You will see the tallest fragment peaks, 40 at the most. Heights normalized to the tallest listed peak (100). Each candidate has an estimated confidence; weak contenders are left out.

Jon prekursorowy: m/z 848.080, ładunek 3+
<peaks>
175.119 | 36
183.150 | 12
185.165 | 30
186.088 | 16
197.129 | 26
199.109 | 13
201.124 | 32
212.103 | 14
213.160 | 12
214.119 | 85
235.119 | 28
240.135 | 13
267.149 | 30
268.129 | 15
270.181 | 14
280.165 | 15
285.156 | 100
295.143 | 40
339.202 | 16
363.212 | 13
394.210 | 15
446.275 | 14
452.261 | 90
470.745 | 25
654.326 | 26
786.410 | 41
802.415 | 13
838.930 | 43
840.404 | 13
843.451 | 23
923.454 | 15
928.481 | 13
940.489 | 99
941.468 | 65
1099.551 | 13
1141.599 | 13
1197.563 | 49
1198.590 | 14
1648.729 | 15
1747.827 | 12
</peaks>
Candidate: VNAVNPTVVMTSMGQATWSDPHKA picked at isotope +1
Certainty: probable, 90%
Modified residues: none | Molecular formula: C109H173N31O35S2 | Monoisotopic mass: 2540.2152 Da | Bond coverage: 6 of 23 | From protein: L-xylulose reductase (DCXR, Q7Z4W1) | Position in protein: 174-197 | Neutral mass: 2541.218 Da (M+1 peak) | Order taken from the database: V1-N2, V4-M13, G14-T17, S19-D20, P21-A24
Ion assignments:
<peaks>
175.119 | 36 <?>
183.150 | 12 <?>
185.165 | 30 <?>
186.088 | 16 <?>
197.129 | 26 <?>
199.109 | 13 <?>
201.124 | 32 <y2-NH3>
212.103 | 14 <?>
213.160 | 12 <?>
214.119 | 85 <b2>
235.119 | 28 <?>
240.135 | 13 <?>
267.149 | 30 <b3-H2O>
268.129 | 15 <b3-NH3>
270.181 | 14 <?>
280.165 | 15 <?>
285.156 | 100 <b3>
295.143 | 40 <?>
339.202 | 16 <?>
363.212 | 13 <int(PHK)>
394.210 | 15 <?>
446.275 | 14 <?>
452.261 | 90 <y4>
470.745 | 25 <?>
654.326 | 26 <y6>
786.410 | 41 <?>
802.415 | 13 <?>
838.930 | 43 <?>
840.404 | 13 <y7>
843.451 | 23 <?>
923.454 | 15 <?>
928.481 | 13 <?>
940.489 | 99 <?>
941.468 | 65 <?>
1099.551 | 13 <?>
1141.599 | 13 <?>
1197.563 | 49 <y11>
1198.590 | 14 <?>
1648.729 | 15 <?>
1747.827 | 12 <?>
</peaks>

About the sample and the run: The sample was obtained from Homo sapiens. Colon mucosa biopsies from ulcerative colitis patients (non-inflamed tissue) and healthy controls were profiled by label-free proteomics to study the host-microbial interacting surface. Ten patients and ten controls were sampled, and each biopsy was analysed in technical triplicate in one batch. Sample details: material: colon mucosa biopsy (sigmoid); clinical group: ulcerative colitis (non-inflamed tissue); method: nanoLC C18, Q Exactive Plus, positive DDA, label-free. For these spectra the fragmentation method was HCD.